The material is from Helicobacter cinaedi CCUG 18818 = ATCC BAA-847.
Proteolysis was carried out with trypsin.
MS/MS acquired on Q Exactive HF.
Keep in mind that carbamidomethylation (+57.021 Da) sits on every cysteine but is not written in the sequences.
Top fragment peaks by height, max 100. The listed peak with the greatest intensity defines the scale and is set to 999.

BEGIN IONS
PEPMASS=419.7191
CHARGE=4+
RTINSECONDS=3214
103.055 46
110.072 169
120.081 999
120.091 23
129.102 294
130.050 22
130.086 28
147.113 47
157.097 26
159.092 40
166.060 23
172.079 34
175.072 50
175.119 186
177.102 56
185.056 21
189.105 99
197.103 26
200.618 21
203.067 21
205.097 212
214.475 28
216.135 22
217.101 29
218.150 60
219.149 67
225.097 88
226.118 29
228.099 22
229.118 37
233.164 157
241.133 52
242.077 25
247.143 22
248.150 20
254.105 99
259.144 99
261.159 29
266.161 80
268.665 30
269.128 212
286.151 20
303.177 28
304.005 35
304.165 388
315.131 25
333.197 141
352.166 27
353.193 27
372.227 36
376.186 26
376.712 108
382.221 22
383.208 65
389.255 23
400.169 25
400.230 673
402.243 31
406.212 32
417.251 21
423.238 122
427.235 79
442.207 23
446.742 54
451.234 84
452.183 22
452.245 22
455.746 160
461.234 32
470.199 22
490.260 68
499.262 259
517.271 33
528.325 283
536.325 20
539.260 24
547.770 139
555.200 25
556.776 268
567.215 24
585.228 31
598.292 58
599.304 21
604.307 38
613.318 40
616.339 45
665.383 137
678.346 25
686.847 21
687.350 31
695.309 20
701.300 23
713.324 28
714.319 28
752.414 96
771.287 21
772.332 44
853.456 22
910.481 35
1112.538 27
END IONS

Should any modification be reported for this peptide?
No, none to report.

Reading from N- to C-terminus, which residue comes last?
Arginine, symbol R.

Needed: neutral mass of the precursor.
The neutral mass is 1674.847 Da, from (m/z − 1.00728) × 4.

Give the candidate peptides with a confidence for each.
1. FGVFIDSGTSHKPQR: 0.99

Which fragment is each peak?
120.081 = imm. F; 400.230 = y3; 304.165 = b3; 129.102 = GV-CO internal; 528.325 = y4; 556.776 = y10(2+); 499.262 = y9(2+); 205.097 = b2; 175.119 = y1; 110.072 = imm. H; 455.746 = y8(2+); 233.164 = FI-CO internal; 333.197 = y5(2+); 547.770 = y10-H2O(2+); 665.383 = y5; 423.238 = a4; 376.712 = y6(2+); 752.414 = y6; 225.097 = SH internal; 451.234 = b4; 266.161 = HK internal; 427.235 = y7(2+); 490.260 = y9-H2O(2+); 219.149 = VF-CO internal; 177.102 = a2; 446.742 = y8-H2O(2+); 175.072 = DS-CO internal; 613.318 = y11(2+); 604.307 = y11-H2O(2+); 229.118 = ID internal; 910.481 = y8; 687.350 = b13(2+); 261.159 = FI internal; 226.118 = PQ internal; 303.177 = y2; 1112.538 = y10; 353.193 = SHK internal; 157.097 = GV internal; 376.186 = FID internal; 197.103 = SH-CO internal; 678.346 = b13-H2O(2+); 247.143 = VF internal; 382.221 = y3-H2O; 853.456 = y7; 203.067 = DS internal; 686.847 = y12(2+); 185.056 = DS-H2O internal; 417.251 = GVFI internal; 200.618 = y3(2+)

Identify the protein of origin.
Methicillin resistance protein (HCBAA847_2004, A0AAI8QHN6), residues 26 to 40; number of other genes with the same peptide: 1.